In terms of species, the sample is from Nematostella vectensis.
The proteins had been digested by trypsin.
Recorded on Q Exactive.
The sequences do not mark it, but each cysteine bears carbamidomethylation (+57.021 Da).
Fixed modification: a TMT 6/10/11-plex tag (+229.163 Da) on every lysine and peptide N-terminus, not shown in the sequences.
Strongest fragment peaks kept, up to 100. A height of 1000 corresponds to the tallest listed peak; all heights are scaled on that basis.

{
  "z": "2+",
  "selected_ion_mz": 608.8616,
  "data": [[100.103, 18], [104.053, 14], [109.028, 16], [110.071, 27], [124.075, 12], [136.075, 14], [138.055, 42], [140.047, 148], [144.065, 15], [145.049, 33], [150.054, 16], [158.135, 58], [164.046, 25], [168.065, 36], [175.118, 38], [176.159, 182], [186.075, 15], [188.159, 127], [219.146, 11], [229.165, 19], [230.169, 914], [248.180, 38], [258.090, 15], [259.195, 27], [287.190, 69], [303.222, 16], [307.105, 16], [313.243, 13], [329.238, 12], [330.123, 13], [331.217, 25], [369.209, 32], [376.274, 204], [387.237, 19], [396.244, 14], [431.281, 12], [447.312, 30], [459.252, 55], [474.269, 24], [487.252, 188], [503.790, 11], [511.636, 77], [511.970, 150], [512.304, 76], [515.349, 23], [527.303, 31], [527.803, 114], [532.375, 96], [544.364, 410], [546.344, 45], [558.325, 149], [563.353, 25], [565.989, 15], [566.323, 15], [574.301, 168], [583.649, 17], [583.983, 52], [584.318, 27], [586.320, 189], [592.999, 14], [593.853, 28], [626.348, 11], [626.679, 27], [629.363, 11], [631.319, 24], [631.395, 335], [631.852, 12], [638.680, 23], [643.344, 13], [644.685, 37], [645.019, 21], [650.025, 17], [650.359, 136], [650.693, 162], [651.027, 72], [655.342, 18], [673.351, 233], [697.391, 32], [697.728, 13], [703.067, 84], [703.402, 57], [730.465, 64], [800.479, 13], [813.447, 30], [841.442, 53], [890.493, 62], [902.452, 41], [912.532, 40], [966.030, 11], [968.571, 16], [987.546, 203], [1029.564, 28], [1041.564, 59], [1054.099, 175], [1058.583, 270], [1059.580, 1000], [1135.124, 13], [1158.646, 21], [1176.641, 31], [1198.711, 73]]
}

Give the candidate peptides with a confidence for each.
PCVSPAK
Conf.: very strong

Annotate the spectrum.
230.169 (tag ion) | 376.274 (y1) | 447.312 (y2) | 487.252 (b2) | 544.364 (y3) | 558.325 (a3) | 586.320 (b3) | 631.395 (y4) | 655.342 (b4-H2O) | 673.351 (b4) | 730.465 (y5) | 813.447 (a6) | 841.442 (b6) | 890.493 (y6)

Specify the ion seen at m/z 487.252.
m/z 487.252 is b2: the first 2 residues (PC), charge 1+.